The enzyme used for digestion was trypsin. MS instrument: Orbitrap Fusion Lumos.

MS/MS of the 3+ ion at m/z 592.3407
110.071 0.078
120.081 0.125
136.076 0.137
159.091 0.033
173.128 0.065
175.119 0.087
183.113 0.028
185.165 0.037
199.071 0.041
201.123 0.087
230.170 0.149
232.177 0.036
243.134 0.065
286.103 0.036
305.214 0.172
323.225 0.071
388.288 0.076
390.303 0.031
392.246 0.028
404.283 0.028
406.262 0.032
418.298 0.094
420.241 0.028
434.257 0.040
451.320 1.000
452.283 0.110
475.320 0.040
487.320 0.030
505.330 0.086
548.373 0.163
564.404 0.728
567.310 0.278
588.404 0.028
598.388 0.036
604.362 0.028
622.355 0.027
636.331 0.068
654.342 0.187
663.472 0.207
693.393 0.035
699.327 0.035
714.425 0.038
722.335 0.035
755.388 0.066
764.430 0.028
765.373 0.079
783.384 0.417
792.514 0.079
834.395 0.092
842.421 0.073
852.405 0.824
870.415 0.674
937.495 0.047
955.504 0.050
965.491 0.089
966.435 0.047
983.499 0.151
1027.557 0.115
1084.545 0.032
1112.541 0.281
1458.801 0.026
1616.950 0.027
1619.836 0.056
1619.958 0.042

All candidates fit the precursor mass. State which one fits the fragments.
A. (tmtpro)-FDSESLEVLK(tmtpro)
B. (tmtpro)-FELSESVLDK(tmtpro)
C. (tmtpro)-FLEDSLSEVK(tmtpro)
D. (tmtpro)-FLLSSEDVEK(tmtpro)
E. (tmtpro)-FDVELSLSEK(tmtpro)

Candidate A. Matched b and y ions stand at 11 for A, 2 for B, 2 for C, 2 for D and 4 for E.

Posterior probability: 99%
Peak annotations:
mz,ion
451.320,y1
564.404,y2
663.472,y3
792.514,y4
452.283,b1
567.310,b2
654.342,b3
783.384,b4
870.415,b5
983.499,b6
1112.541,b7
636.331,b3-H2O
765.373,b4-H2O
852.405,b5-H2O
965.491,b6-H2O
755.388,a4
842.421,a5
955.504,a6
1084.545,a7
173.128,int SL-CO
183.113,int SL-H2O
201.123,int SL
243.134,int LE
120.081,F immonium
305.214,whole tag